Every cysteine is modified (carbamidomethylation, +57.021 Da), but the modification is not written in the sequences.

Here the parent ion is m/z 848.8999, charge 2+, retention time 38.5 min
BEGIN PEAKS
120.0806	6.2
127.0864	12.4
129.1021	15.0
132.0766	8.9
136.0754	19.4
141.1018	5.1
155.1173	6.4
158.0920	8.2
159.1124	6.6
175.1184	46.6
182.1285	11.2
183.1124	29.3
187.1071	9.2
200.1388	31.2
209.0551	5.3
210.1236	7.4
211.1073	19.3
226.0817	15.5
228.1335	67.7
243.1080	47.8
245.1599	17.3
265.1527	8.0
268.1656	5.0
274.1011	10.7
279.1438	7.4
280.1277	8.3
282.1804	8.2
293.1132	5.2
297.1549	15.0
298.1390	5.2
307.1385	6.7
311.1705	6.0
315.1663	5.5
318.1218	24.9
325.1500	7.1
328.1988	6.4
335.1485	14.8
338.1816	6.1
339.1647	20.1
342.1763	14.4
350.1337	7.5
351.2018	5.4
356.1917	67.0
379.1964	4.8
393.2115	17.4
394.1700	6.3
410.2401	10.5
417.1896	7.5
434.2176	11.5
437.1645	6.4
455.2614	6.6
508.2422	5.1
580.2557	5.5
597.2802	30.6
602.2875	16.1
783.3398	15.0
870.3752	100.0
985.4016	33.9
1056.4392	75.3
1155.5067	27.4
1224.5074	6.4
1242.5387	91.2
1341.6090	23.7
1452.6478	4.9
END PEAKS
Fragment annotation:
175.1184,y1
335.1485,y2
434.2176,y3
597.2802,y4
783.3398,y6
870.3752,y7
985.4016,y8
1056.4392,y9
1155.5067,y10
1242.5387,y11
1341.6090,y12
228.1335,b2
356.1917,b3
455.2614,b4
158.0920,y1-NH3
318.1218,y2-NH3
417.1896,y3-NH3
580.2557,y4-NH3
1452.6478,y13-NH3
210.1236,b2-H2O
211.1073,b2-NH3
338.1816,b3-H2O
339.1647,b3-NH3
200.1388,a2
328.1988,a3
159.1124,VS-CO internal
187.1071,VS internal
243.1080,NQ internal
274.1011,ADS internal
293.1132,EY internal
297.1549,QVS-H2O internal
315.1663,QVS internal
342.1763,NQV internal
350.1337,GEY internal
437.1645,SGEY internal
136.0754,immonium Y
Rank 1: LNQVSVADSGEYVCR [99%]
Molecular formula: C70H113N21O26S
Theoretical neutral mass: 1695.7886 Da
Share of listed intensity explained: 77%
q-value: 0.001
Organism: Vicugna pacos
Precursor neutral mass: 1695.785 Da
Residues the ladder does not order: L1-N2, G10-E11

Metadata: The sample was sourced from Vicugna pacos. The study asks how follicular fluid and oviductal fluid from the peri-ovulatory female tract shape alpaca sperm capacitation. Pooled sperm were incubated in Fert-TALP alone or with 20% follicular or oviductal fluid, and sperm function and proteomes were compared. The fluids themselves were also profiled. The runs here are duplicate injections of pooled follicular fluid. Digestion was done with trypsin. Acquisition: HCD on Q Exactive.